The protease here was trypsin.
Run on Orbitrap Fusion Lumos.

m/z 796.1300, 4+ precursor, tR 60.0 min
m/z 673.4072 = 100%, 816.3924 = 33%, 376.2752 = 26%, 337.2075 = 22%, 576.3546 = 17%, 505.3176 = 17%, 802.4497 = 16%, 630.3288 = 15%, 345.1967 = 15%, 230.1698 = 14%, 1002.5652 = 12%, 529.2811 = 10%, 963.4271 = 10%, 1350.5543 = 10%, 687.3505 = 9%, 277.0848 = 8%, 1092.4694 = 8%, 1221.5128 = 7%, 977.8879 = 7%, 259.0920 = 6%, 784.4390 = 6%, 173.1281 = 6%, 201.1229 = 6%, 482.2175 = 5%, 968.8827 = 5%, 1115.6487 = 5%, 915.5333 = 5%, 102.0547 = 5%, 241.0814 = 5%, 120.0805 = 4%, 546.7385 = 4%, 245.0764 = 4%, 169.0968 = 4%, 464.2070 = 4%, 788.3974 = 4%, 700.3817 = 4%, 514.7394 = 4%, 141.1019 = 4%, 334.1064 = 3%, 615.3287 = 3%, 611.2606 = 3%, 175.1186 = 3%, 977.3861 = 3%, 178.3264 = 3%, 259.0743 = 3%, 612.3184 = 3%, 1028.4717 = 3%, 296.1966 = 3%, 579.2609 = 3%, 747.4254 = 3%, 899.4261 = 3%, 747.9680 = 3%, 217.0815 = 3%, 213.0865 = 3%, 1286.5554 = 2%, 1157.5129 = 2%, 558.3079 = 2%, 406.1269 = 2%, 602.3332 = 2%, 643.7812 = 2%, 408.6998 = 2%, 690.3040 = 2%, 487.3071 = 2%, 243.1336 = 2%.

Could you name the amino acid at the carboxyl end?
Residue: lysine (K).

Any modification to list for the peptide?
Yes, the following: a TMT 6/10/11-plex tag on the N-terminus, oxidation on M7 and a TMT 6/10/11-plex tag on K25.

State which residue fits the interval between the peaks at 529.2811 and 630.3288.
Peak-to-peak difference 101.0477; matches threonine (T), residue mass 101.0477.

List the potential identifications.
(tmt)-DPSTGEM(ox)EEESTDENGLLSLEPAEK(tmt)
Probability: 99%

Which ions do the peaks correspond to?
102.0547 immonium E, 141.1019 internal-PA-CO, 169.0968 internal-PA, 173.1281 internal-LS-CO, 201.1229 internal-LS, 217.0815 internal-ES, 230.1698 tag ion, 241.0814 internal-EE-H2O, 243.1336 internal-LE, 245.0764 internal-DE, 259.0743 internal-EM(ox)-H2O, 259.0920 internal-EE, 277.0848 internal-EM(ox), 334.1064 internal-GEM(ox), 337.2075 y_4(2+), 345.1967 b_1, 376.2752 y_1, 406.1269 internal-EM(ox)E, 487.3071 y_2-H2O, 505.3176 y_2, 529.2811 b_3, 576.3546 y_3, 602.3332 a_4, 612.3184 b_4-H2O, 630.3288 b_4, 673.4072 y_4, 687.3505 b_5, 784.4390 y_5-H2O, 788.3974 a_6, 802.4497 y_5, 816.3924 b_6, 899.4261 b_7-CH4SO, 915.5333 y_6, 963.4271 b_7, 1002.5652 y_7, 1028.4717 b_8-CH4SO, 1092.4694 b_8, 1115.6487 y_8, 1157.5129 b_9-CH4SO, 1221.5128 b_9, 1286.5554 b_10-CH4SO, 1350.5543 b_10

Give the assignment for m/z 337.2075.
Peak at m/z 337.2075, assigned y_4(2+): the last 4 residues (PAEK), charge 2+.